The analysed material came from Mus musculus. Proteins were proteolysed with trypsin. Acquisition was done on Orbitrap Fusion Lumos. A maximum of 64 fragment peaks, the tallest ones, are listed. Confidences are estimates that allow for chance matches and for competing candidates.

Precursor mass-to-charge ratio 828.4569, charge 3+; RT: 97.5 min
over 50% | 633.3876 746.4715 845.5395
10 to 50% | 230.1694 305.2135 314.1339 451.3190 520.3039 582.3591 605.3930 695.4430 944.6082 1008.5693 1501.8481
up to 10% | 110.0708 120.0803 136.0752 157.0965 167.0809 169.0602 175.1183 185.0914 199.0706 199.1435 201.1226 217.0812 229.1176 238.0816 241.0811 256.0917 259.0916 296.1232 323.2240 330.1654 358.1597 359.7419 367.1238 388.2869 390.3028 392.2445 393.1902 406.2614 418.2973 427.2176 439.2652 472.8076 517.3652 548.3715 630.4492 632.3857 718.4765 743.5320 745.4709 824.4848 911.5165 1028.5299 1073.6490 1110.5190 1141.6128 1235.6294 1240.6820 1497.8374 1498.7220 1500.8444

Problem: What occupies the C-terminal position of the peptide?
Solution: Lysine, symbol K.

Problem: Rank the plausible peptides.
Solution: (tmtpro)-SQLIVVEEGSEPSELMK(tmtpro)
Match confidence: very strong

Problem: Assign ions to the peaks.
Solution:
ion	m/z
b4	746.47
b3	633.39
b5	845.54
y1	451.32
y2	582.36
y6	1008.57
b2	520.30
b6	944.61
cleaved tag	305.21
y3	695.44
a3	605.39
internal SEP	314.13
internal SEP-18	296.12
b1	392.24
b7	1073.65
y5	911.52
a4	718.48
internal EE-18	241.08
internal PS	185.09
internal VE	229.12
y4	824.48
internal SE-18	199.07
internal PS-18	167.08
internal EE	259.09
internal PSEL	427.22
internal SE	217.08
internal VV	199.14
internal VE-28	201.12
internal PS-28	157.10
internal SEL	330.17
internal VEE	358.16